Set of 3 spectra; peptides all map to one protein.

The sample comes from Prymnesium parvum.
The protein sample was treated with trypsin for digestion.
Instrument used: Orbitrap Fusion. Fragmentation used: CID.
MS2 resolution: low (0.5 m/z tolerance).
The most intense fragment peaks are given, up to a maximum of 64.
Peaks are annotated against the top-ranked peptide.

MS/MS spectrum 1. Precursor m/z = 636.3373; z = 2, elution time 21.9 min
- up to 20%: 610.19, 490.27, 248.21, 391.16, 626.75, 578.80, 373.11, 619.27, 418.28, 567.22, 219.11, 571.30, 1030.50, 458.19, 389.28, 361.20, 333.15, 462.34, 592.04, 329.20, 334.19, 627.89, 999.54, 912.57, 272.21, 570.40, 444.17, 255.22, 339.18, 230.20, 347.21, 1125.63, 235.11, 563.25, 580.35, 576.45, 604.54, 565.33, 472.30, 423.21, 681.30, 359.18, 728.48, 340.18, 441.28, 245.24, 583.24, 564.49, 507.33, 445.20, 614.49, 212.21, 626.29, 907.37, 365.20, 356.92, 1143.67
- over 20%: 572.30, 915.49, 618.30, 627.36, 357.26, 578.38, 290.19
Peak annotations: 365.20: y3 +FAK | 580.35: y5 +TN | 681.30: y6 +T | 915.49: y8 +PH | 458.19: y8(2+) | 1030.50: y9 +D | 1143.67: y10 +I | 572.30: y10(2+) | 357.26: b3 +KID | 907.37: b8 | 347.21: y3-H2O | 462.34: y4-NH3 | 339.18: b3-H2O | 329.20: a3 | 627.36: prec-H2O(2+)
Possible peptides:
#1 KIDPHTTNFAK | 99%

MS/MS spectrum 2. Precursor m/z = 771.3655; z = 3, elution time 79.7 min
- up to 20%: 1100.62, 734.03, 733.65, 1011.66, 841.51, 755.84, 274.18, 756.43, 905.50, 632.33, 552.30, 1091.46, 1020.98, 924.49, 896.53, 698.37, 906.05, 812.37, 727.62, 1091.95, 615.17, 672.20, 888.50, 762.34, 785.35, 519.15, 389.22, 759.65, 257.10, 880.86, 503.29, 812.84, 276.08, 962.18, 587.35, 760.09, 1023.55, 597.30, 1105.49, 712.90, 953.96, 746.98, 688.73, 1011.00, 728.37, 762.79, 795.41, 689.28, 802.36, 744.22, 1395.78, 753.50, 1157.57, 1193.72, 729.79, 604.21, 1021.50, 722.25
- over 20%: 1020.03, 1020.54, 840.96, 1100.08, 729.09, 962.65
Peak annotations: 552.30: y4 | 924.49: y7 +EKD | 1023.55: y8 +V | 1193.72: y10 +GL | 597.30: y10(2+) | 1395.78: y12 +TT | 698.37: y12(2+) | 755.84: y13(2+) +D | 812.37: y14(2+) +I | 840.96: y15(2+) +G | 905.50: y16(2+) +E | 962.65: y17(2+) +N | 1020.03: y18(2+) +D | 1100.08: y19(2+) +C(cam) | 734.03: y19(3+) | 274.18: b2 +IC(cam) | 389.22: b3 +D | 503.29: b4 +N | 632.33: b5 +E | 759.65: b14(2+) | 880.86: b16(2+) +KD | 896.53: y16-H2O(2+) | 615.17: b5-NH3 | 672.20: b6-NH3 | 785.35: b7-NH3
Possible peptides:
#1 IC(cam)DNEGIDTTGLVEKDEYIK | 99%

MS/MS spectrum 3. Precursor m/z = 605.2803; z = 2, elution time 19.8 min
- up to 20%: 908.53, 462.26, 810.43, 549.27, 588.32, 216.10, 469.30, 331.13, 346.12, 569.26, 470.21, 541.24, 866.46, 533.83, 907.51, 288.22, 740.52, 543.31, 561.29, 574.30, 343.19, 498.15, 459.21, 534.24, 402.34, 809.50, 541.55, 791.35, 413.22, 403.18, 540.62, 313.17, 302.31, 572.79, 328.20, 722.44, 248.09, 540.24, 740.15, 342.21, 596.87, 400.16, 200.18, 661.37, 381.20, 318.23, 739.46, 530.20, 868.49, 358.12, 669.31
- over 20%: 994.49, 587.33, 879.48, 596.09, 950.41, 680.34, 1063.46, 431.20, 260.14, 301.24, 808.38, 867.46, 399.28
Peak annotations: 260.14: y2 +LK | 549.27: y4 +C(cam)E | 680.34: y5 +M | 808.38: y6 +Q | 879.48: y7 +A | 994.49: y8 +D | 216.10: b2 +SK | 331.13: b3 +D | 530.20: b5 +AQ | 661.37: b6 +M | 950.41: b8 +C(cam)E | 1063.46: b9 +L | 791.35: y6-NH3 | 431.20: y7-H2O(2+) | 313.17: b3-H2O | 596.09: prec-H2O(2+) | 809.50: y6+i
Possible peptides:
#1 SKDAQMC(cam)ELK | 99%

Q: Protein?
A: Mesencephalic astrocyte-derived neurotrophic factor homolog (AB1Y20_011520, A0AB34IIG2).

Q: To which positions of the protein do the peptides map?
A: SKDAQMCELK (121-130), KIDPHTTNFAK (134-144), ICDNEGIDTTGLVEKDEYIK (153-172).

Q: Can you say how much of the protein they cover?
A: 22% of the protein: 41 of 184 residues.